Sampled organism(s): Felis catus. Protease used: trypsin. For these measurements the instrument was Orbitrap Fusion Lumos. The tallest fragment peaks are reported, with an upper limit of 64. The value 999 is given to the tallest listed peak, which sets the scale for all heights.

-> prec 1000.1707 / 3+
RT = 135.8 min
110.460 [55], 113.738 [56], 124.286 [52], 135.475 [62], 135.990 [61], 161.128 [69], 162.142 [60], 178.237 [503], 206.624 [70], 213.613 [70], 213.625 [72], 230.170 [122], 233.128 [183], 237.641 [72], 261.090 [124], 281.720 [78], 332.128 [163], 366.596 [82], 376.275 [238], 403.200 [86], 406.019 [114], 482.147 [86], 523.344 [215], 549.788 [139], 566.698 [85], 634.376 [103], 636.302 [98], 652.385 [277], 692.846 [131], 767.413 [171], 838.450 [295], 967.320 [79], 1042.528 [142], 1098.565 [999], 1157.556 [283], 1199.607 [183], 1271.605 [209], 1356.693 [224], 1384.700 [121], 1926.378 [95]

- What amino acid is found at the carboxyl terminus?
  K, that is, lysine.

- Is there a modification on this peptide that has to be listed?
  Yes; a TMT 6/10/11-plex tag on K24.

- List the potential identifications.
  MEAVLRENVDNLQSSLTPYADEFK[TMT6plex]
Conf.: 0.99

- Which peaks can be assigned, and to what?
  230.17 cleaved tag, 261.09 b2, 332.13 b3, 376.28 y1, 523.34 y2, 549.79 y7^2, 634.38 y3-H2O, 636.30 b11^2, 652.39 y3, 692.85 b12^2, 767.41 y4, 838.45 y5, 1042.53 b9, 1098.57 y7, 1157.56 b10, 1199.61 y8, 1271.61 b11, 1356.69 a12, 1384.70 b12

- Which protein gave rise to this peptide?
  Apolipoprotein A-IV (APOA4, M3W955), residues 164 to 187.

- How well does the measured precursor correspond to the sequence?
  Calc. m/z 1000.1725, error -1.8 ppm.

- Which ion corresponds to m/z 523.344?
  The annotation at m/z 523.344 is y2, which stands for the last 2 residues (FK), charge 1+.